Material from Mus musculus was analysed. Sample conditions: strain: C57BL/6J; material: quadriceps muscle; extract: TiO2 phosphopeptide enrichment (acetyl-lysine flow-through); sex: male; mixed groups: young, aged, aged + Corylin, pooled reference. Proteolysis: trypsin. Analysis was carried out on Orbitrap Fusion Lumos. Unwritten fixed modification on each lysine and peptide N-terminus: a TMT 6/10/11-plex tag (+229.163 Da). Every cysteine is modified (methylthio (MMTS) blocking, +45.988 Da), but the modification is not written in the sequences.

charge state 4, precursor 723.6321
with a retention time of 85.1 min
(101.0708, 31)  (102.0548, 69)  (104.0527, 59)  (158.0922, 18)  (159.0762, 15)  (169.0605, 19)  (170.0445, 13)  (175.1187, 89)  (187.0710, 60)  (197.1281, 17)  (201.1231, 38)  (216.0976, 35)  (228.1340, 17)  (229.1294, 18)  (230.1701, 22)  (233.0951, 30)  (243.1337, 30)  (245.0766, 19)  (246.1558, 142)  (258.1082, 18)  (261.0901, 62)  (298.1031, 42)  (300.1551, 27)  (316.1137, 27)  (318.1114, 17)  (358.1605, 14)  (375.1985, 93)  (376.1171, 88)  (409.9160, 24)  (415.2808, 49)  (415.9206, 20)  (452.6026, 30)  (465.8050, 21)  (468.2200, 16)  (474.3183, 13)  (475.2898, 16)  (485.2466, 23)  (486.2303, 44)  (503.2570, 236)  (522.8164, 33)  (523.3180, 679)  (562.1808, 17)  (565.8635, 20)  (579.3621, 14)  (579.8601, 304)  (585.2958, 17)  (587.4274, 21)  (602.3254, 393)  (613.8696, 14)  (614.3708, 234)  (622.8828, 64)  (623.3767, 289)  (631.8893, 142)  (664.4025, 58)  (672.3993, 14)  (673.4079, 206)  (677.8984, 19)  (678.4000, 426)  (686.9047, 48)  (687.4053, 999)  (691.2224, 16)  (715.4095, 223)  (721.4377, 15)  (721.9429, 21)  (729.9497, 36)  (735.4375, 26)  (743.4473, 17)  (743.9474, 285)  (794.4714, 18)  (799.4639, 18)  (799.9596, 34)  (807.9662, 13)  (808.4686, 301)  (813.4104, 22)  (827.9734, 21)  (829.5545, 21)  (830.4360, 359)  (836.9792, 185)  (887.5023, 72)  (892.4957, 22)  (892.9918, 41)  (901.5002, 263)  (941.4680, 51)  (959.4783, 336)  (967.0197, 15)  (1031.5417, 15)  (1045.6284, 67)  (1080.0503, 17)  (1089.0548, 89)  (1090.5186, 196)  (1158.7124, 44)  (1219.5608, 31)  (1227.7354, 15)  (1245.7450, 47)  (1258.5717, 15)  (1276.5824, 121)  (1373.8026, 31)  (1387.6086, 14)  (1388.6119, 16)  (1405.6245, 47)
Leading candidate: KLETDISQIQ[Deamidated]GEMEDIVQEAR - 99%
Chemical formula: C117[13C]8H209N29[15N]2O44S; Bonds covered: 19 of 20; Measured neutral mass: 2890.499 Da; Residues whose order the peaks leave open: L2-E3
Peaks accounted for: b8++ at 687.4053 | b5++ at 523.3180 | b8-H2O++ at 678.4000 | y5+ at 602.3254 | y7+ at 830.4360 | y8+ at 959.4783 | b6++ at 579.8601 | b10++ at 808.4686 | b7++ at 623.3767 | b9++ at 743.9474 | b12++ at 901.5002 | y4+ at 503.2570 | b7-H2O++ at 614.3708 | y6+ at 715.4095 | y9+ at 1090.5186 | b11++ at 836.9792 | y2+ at 246.1558 | y11+ at 1276.5824 | y3+ at 375.1985 | b15++ at 1089.0548 | y1+ at 175.1187 | int. MED at 376.1171 | imm E at 102.0548 | b5+ at 1045.6284 | int. EM at 261.0901 | int. Q[Deamidated]G at 187.0710 | imm M at 104.0527 | y8-H2O+ at 941.4680 | b3++ at 415.2808 | y12+ at 1405.6245 | b7+ at 1245.7450 | y4-NH3+ at 486.2303 | b6+ at 1158.7124 | int. Q[Deamidated]GE-H2O at 298.1031 | b12-NH3++ at 892.9918 | int. IS at 201.1231 | int. SQ at 216.0976 | b10-NH3++ at 799.9596 | imm Q at 101.0708 | b8+ at 1373.8026 | y10+ at 1219.5608 | int. LE at 243.1337 | int. EM-CO at 233.0951 | int. IQ[Deamidated]G at 300.1551 | int. Q[Deamidated]GE at 316.1137 | b9-NH3++ at 735.4375 | y4-H2O+ at 485.2466 | whole tag at 230.1701 | y7-NH3+ at 813.4104 | b12-H2O++ at 892.4957 | b3+ at 829.5545 | b11-H2O++ at 827.9734 | b4++ at 465.8050 | b1+ at 587.4274 | int. ED at 245.0766 | b10-H2O++ at 799.4639 | y2-NH3+ at 229.1294 | int. QE at 258.1082 | y1-NH3+ at 158.0922 | b15-H2O++ at 1080.0503 | int. VQ at 228.1340 | int. GEM at 318.1114 | y5-NH3+ at 585.2958 | y12-H2O+ isotope at 1388.6119 | b7-H2O+ at 1227.7354 | int. Q[Deamidated]G-CO at 159.0762 | b13++ at 967.0197 | y11-H2O+ at 1258.5717 | b14++ at 1031.5417 | y12-H2O+ at 1387.6086 | int. EDI at 358.1605